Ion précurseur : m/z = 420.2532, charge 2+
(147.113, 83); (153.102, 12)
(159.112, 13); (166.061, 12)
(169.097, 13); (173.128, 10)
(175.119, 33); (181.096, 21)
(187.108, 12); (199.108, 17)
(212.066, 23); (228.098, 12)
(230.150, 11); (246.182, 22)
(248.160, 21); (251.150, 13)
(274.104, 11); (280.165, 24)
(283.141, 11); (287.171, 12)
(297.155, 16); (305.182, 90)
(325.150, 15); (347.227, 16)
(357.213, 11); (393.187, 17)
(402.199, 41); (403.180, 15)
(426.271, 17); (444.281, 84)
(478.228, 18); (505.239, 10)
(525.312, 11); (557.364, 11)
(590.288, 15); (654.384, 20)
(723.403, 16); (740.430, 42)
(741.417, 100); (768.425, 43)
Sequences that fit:
- VS(-h2o)NLPTVK, probability 0.90
PTMs: dehydration on S2; Molecular formula: C38H66N10O11; Calculated monoisotopic mass: 838.4913 Da; Mass error: +0.7 ppm; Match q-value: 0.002; Precursor neutral mass: 838.492 Da
Matched peaks:
(147.113, 83) [y1]; (153.102, 12) [none]
(159.112, 13) [none]; (166.061, 12) [none]
(169.097, 13) [b2]; (173.128, 10) [none]
(175.119, 33) [none]; (181.096, 21) [none]
(187.108, 12) [none]; (199.108, 17) [none]
(212.066, 23) [none]; (228.098, 12) [none]
(230.150, 11) [none]; (246.182, 22) [y2]
(248.160, 21) [none]; (251.150, 13) [none]
(274.104, 11) [none]; (280.165, 24) [none]
(283.141, 11) [b3]; (287.171, 12) [none]
(297.155, 16) [internal-S(-h2o)NL]; (305.182, 90) [none]
(325.150, 15) [none]; (347.227, 16) [y3]
(357.213, 11) [none]; (393.187, 17) [none]
(402.199, 41) [none]; (403.180, 15) [none]
(426.271, 17) [y4-H2O]; (444.281, 84) [y4]
(478.228, 18) [none]; (505.239, 10) [none]
(525.312, 11) [none]; (557.364, 11) [y5]
(590.288, 15) [none]; (654.384, 20) [y6-NH3]
(723.403, 16) [y7-NH3]; (740.430, 42) [y7]
(741.417, 100) [none]; (768.425, 43) [none]

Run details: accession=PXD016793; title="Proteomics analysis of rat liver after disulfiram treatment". Sample source (organism): Rattus norvegicus. Experimental condition: strain: Sprague-Dawley; material: liver; treatment: disulfiram; dose: 100 mg/kg body weight; medium: standard diet; time: 12 weeks. Proteins were digested with trypsin. Which instrument and fragmentation? Q Exactive and HCD.